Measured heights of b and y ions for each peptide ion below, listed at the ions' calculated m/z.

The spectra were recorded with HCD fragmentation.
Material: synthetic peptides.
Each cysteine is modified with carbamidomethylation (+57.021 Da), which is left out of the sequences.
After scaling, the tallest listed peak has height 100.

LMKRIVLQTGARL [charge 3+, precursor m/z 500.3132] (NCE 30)
245.132:9 = b2+
259.158:7 = y5++
265.168:3 = b4++
321.710:3 = b5++
323.188:3 = y6++
359.240:3 = y3+
371.244:14 = b6++
379.730:2 = y7++
416.262:40 = y4+
427.786:14 = b7++
491.815:12 = b8++
517.309:83 = y5+
542.339:3 = b9++
563.856:14 = y10++
627.904:100 = y11++
642.412:5 = b5+
645.368:47 = y6+
684.419:5 = b12++
693.424:71 = y12++
741.480:19 = b6+
758.452:17 = y7+
854.564:10 = b7+
970.604:2 = y9+
982.623:5 = b8+

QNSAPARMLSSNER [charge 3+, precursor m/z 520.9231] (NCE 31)
175.119:5 = y1+
243.109:2 = b2+
418.204:1 = y3+
496.751:2 = y8++
505.237:4 = y4+
532.269:7 = y9++
572.282:6 = b11++
580.796:100 = y10++
592.269:11 = y5+
616.314:14 = y11++
659.830:43 = y12++
705.353:3 = y6+
716.852:15 = y13++
836.393:3 = y7+

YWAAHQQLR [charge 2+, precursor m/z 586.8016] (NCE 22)
175.119:10 = y1+
288.203:4 = y2+
341.193:6 = y5++
350.150:56 = b2+
376.712:10 = y6++
412.230:74 = y7++
416.262:11 = y3+
421.187:36 = b3+
492.224:12 = b4+
505.270:46 = y8++
544.320:31 = y4+
629.283:17 = b5+
681.379:47 = y5+
752.416:43 = y6+
757.342:6 = b6+
823.453:100 = y7+
998.484:6 = b8+
1009.533:2 = y8+

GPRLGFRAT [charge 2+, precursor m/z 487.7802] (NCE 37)
120.066:83 = y1+
155.081:45 = b2+
191.103:12 = y2+
311.183:35 = b3+
347.204:8 = y3+
392.732:100 = b7++
424.267:8 = b4+
428.251:18 = b8++
459.269:12 = y8++
481.288:18 = b5+
494.272:8 = y4+
551.294:90 = y5+
628.357:45 = b6+
664.378:100 = y6+

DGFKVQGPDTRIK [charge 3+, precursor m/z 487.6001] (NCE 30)
147.113:21 = y1+
173.056:25 = b2+
259.176:64 = y4++
260.197:7 = y2+
320.124:12 = b3+
338.177:7 = b6++
365.216:100 = y6++
366.687:5 = b7++
393.727:74 = y7++
416.298:7 = y3+
448.219:12 = b4+
457.756:21 = y8++
507.291:50 = y9++
517.346:74 = y4+
547.287:28 = b5+
571.338:97 = y10++
601.302:16 = b11++
632.373:62 = y5+
644.872:66 = y11++
657.844:5 = b12++
673.383:42 = y12++
675.346:16 = b6+
729.425:47 = y6+
732.367:30 = b7+
786.447:67 = y7+
914.505:8 = y8+
944.447:5 = b9+
1013.574:8 = y9+

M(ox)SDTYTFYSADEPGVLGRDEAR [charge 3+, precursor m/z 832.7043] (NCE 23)
175.119:4 = y1+
235.075:26 = b2+
246.156:8 = y2+
350.102:14 = b3+
375.199:4 = y3+
451.149:23 = b4+
535.291:13 = y10++
599.812:24 = y11++
614.213:13 = b5+
657.326:9 = y12++
692.844:13 = y13++
715.260:5 = b6+
736.360:36 = y14++
817.892:68 = y15++
862.329:6 = b7+
891.426:59 = y16++
941.950:100 = y17++
1023.482:43 = y18++
1025.392:2 = b8+
1074.006:32 = y19++
1131.519:23 = y20++
1175.035:9 = y21++

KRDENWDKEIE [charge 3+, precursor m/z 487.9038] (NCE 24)
148.060:86 = y1+
200.619:4 = b3++
261.145:13 = y2+
322.162:6 = b5++
400.230:11 = b3+
410.198:7 = y6++
415.201:8 = b6++
467.219:4 = y7++
472.715:7 = b7++
518.282:9 = y4+
529.273:4 = b4+
536.762:12 = b8++
601.283:58 = b9++
633.309:24 = y5+
643.316:9 = b5+
657.826:100 = b10++
667.305:3 = y10++
819.388:9 = y6+
944.422:4 = b7+

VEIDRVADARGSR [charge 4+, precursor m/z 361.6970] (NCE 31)
175.119:4 = y1+
229.118:2 = b2+
273.659:100 = y5++
319.172:5 = y3+
329.853:2 = y9+++
366.691:1 = y7++
368.195:1 = y10+++
405.890:7 = y11+++
416.225:3 = y8++
448.904:14 = y12+++

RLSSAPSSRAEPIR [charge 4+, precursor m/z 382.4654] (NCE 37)
175.119:68 = y1+
193.132:2 = y3++
270.192:13 = b2+
288.203:3 = y2+
338.189:8 = y9+++
338.521:3 = b10+++
357.224:12 = b3+
371.222:3 = y6++
385.256:53 = y3+
414.738:18 = y7++
444.257:96 = b4+
458.254:100 = y8++
506.780:90 = y9++
507.278:45 = b10++
514.298:7 = y4+
515.294:27 = b5+
542.299:2 = y10++
585.336:27 = y5+

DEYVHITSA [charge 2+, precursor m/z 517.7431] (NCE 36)
177.087:90 = y2+
245.077:100 = b2+
278.135:6 = y3+
322.637:2 = b5++
391.219:3 = y4+
408.140:37 = b3+
507.209:12 = b4+
528.278:37 = y5+
627.346:10 = y6+
644.267:59 = b5+
757.352:15 = b6+
790.409:12 = y7+
858.399:4 = b7+

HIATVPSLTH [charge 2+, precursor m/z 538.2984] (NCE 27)
156.077:38 = y1+
251.150:69 = b2+
257.124:19 = y2+
322.187:7 = b3+
370.208:3 = y3+
423.235:5 = b4+
460.764:8 = b9++
522.303:16 = b5+
554.293:39 = y5+
653.362:4 = y6+
754.409:13 = y7+
819.472:7 = b8+
825.446:100 = y8+
920.520:19 = b9+
938.531:20 = y9+

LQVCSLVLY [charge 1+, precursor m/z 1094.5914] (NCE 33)
242.150:100 = b2+
295.165:7 = y2+
341.218:59 = b3+
501.249:23 = b4+
588.281:42 = b5+
701.365:73 = b6+
800.433:29 = b7+
913.518:6 = b8+